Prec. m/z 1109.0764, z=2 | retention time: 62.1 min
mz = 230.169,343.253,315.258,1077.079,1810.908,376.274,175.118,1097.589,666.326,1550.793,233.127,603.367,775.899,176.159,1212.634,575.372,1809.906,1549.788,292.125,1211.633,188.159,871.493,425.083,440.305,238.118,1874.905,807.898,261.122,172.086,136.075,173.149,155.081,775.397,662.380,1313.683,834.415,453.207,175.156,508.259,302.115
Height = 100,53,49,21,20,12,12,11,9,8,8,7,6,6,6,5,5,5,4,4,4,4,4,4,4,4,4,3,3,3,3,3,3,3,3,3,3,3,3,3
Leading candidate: [TMT6plex]-IPYPGM[Oxidation]TNPEVIQNLER as its M+1 isotope
Confidence in the match: leaning, 70%
Other contenders: [TMT6plex]-IPYPGM[Oxidation]TN[Deamidated]PEVIQNLER (doubtful, 5%); another sequence or form (doubtful, 25%)
The 1 Da shift has two readings: isotope or deamidation.
Neutral mass: 2216.138 Da (M+1 peak)
What each peak is under the best match: 136.08 [Y immonium], 175.12 [y1], 230.17 [cleaved tag], 302.12 [PGM[Oxidation] internal], 315.26 [a1], 343.25 [b1], 440.31 [b2], 575.37 [a3], 603.37 [b3], 871.49 [y7], 1097.59 [y9], 1211.63 [y10], 1212.63 [y10 isotope], 1549.79 [y14-CH4SO], 1550.79 [y14-CH4SO isotope], 1809.91 [y16-CH4SO], 1810.91 [y16-CH4SO isotope]

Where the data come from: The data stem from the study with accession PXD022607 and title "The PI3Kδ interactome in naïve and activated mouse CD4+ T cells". The specimen is from Mus musculus. Experimental condition: material: CD4+ T cell blasts; extract: streptavidin affinity purification; mixed: p110δ-AviTag vs control pull-down, unstimulated vs TCR-stimulated. The digestion used trypsin. Instrument used: Q Exactive Plus. Fragmentation used: HCD.